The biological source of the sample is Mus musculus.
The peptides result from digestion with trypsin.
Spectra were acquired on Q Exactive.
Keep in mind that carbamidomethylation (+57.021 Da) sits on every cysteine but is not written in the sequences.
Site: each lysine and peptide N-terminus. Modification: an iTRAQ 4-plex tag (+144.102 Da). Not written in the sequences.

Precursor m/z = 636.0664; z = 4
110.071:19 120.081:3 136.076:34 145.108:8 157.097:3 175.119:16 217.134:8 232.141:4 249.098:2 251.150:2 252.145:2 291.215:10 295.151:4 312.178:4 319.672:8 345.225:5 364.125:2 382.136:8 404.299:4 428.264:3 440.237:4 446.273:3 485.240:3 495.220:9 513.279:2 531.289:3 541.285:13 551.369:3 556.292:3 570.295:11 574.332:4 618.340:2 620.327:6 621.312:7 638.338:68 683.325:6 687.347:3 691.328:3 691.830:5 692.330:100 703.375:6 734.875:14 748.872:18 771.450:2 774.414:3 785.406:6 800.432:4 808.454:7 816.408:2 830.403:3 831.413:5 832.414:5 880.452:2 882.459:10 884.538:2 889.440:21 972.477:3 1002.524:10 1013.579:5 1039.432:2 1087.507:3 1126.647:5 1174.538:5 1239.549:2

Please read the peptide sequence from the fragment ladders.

Charge 4+ and m/z 636.0664 put the neutral mass of the precursor at 2540.236 Da.

y ladder from the C-terminus, baseline water + proton = 19.018:
y1 175.119: +156.101 = R
y2 312.178: +137.059 = H
y3 440.237: +128.059 = Q
y4 541.285: +101.048 = T
y5 638.338: +97.053 = P
y6 785.406: +147.068 = F
y7 882.459: +97.053 = P
Between the last y ion and the whole peptide (MH+): 1658.78 = a gap (residues unknown)

The b ions, taken from the N-terminus, build up from a proton (1.007):
b1 232.141: +231.134 = S with the terminal +144.10
b2 345.225: +113.084 = L/I
b3 446.273: +101.048 = T
b4 574.332: +128.059 = Q
b5 703.375: +129.043 = E
b6 774.414: +71.039 = A
b7 889.440: +115.026 = D
b8 1002.524: +113.084 = L/I

Given the precursor mass, the b ion at 1002.524 and the y ion at 882.459 break bonds that are 657.27 apart: a gap (residues unknown)

That gives SLTQEADL{657.27}PFPTQHR; these steps do not settle the rest. L is written for L/I.

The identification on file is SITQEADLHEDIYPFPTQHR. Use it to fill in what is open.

HEDIY accounts for the 657.27 gap (calc. 657.276).
The peptide's calculated mass is 2540.242 Da.

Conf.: 99%
Fragment assignments: 110.071 = imm(H), 120.081 = imm(F), 136.076 = imm(Y), 145.108 = intact tag, 175.119 = y1, 232.141 = b1, 251.150 = int(LH), 295.151 = y2-NH3, 312.178 = y2, 319.672 = y5++, 345.225 = b2, 364.125 = int(HED-H2O), 382.136 = int(HED), 428.264 = b3-H2O, 440.237 = y3, 446.273 = b3, 495.220 = int(DLHE), 541.285 = y4, 570.295 = b9++, 574.332 = b4, 620.327 = y5-H2O, 621.312 = y5-NH3, 638.338 = y5, 683.325 = b11-H2O++, 692.330 = b11++, 703.375 = b5, 748.872 = b12++, 774.414 = b6, 785.406 = y6, 830.403 = b13++, 882.459 = y7, 889.440 = b7, 1002.524 = b8